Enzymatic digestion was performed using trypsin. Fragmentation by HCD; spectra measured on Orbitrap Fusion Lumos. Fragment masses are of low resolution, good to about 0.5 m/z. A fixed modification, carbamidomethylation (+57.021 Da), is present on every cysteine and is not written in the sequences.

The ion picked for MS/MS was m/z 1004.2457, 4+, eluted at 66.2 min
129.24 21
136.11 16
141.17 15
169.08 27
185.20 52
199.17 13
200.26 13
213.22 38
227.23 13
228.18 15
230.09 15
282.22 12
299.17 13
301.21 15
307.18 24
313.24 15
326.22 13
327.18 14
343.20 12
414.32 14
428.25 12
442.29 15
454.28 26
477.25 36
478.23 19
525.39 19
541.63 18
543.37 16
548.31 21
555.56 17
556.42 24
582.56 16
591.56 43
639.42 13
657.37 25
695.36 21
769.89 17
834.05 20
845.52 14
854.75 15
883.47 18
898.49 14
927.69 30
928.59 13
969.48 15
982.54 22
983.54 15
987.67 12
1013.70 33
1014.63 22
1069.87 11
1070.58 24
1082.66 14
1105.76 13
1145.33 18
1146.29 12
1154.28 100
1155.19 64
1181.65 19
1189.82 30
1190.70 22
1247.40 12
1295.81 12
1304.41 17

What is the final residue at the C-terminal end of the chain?
Lysine, K.

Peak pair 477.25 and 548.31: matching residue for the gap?
A residue mass of 71.04, that of alanine (A), matches the observed gap of 71.06.

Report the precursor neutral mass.
The expression (m/z − 1.00728) × 4 evaluates to 4012.954 Da.

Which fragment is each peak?
136.11 (immonium Y), 185.20 (a2+), 213.22 (b2+), 307.18 (y2+), 442.29 (b8++), 477.25 (y4+), 525.39 (b5-H2O+), 543.37 (b5+), 548.31 (y5+), 591.56 (b11++), 657.37 (b6+), 695.36 (y6+), 854.75 (b16++), 883.47 (b8+), 927.69 (y15++), 982.54 (b9+), 983.54 (b9+ M+1), 1013.70 (y17++), 1069.87 (y18++), 1105.76 (y19++), 1154.28 (y20++), 1181.65 (b11+), 1189.82 (y21++), 1247.40 (y22++), 1304.41 (y23++)

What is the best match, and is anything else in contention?
VLDSKNPEVQALLNDAPALGDYLDEESREHFAGLCK, 99%